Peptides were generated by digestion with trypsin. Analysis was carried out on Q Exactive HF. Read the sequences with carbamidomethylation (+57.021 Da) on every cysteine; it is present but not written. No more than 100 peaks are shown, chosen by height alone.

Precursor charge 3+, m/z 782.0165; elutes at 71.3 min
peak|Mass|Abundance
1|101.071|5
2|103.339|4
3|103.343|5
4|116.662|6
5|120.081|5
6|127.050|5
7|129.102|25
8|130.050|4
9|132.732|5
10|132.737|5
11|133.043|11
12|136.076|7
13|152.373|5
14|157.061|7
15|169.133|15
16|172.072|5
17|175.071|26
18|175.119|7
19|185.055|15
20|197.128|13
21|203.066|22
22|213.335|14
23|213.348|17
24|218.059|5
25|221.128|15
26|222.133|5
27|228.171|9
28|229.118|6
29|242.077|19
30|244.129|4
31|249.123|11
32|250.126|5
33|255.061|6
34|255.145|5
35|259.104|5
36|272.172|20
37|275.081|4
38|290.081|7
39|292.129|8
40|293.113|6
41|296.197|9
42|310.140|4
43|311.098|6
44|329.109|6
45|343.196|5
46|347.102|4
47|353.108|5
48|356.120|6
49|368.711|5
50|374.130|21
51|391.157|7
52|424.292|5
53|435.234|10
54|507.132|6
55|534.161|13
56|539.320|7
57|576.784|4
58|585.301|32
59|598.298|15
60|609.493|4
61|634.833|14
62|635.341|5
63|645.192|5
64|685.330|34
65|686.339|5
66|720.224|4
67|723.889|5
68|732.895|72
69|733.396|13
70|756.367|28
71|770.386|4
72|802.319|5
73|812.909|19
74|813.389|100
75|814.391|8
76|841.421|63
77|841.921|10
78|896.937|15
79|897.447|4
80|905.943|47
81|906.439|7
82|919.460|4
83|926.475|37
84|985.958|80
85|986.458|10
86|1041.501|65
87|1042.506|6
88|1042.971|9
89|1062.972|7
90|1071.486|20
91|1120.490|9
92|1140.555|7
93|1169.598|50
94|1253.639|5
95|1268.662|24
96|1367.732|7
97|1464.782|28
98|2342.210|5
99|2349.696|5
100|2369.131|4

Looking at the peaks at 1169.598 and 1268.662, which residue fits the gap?
Gap: 99.064 | Match: valine (V) | Residue mass: 99.068

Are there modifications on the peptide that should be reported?
The answer is no.

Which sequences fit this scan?
DSGNCEGCPVVKDLGASYYPR (very high)

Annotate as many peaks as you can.
813.39: y7; 985.96: y17++; 732.90: y13++; 1041.50: y9; 841.42: y15++; 1169.60: y10; 905.94: y16++; 926.48: y8; 685.33: y5; 585.30: y10++; 1464.78: y13; 756.37: y6; 175.07: a2; 1268.66: y11; 203.07: b2; 374.13: b4; 1071.49: y19++; 272.17: y2; 242.08: b3-H2O; 812.91: y14++; 185.06: b2-H2O; 896.94: y16-H2O++; 598.30: y4; 169.13: int PV-CO; 634.83: y11++; 733.40: y13++ isotope; 197.13: int PV; 534.16: b5; 133.04: Imm-C(cam); 435.23: y3; 841.92: y15++ isotope; 986.46: y17++ isotope; 296.20: int PVV; 1042.97: y18++; 228.17: int VK; 814.39: y7 isotope; 290.08: int CE; 1062.97: y19-NH3++; 175.12: y1; 539.32: int PVVKD; 136.08: Imm-Y; 906.44: y16++ isotope; 1367.73: y12; 356.12: b4-H2O; 1042.51: y9 isotope; 229.12: int DL; 507.13: int CEGC; 172.07: int GN; 424.29: int PVVK; 218.06: int GC; 259.10: int SGN; 343.20: int VKD; 723.89: y13-H2O++; 645.19: b6-H2O; 686.34: y5 isotope; 255.15: y2-NH3; 720.22: b7; 576.78: y10-NH3++; 275.08: int NC; 347.10: int CEG; 244.13: int KD

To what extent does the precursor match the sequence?
Theoretical m/z = 782.0159, thus error = +0.7 ppm.

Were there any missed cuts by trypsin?
1, C-terminal to K12.

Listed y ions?
y1, y2, y3, y4, y5, y6, y7, y8, y9, y10, y11, y12, y13, y14, y15, y16, y17, y18 and y19.

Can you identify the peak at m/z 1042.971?
The ion at m/z 1042.971 is y18++, corresponding to the last 18 residues (NCEGCPVVKDLGASYYPR), charge 2+.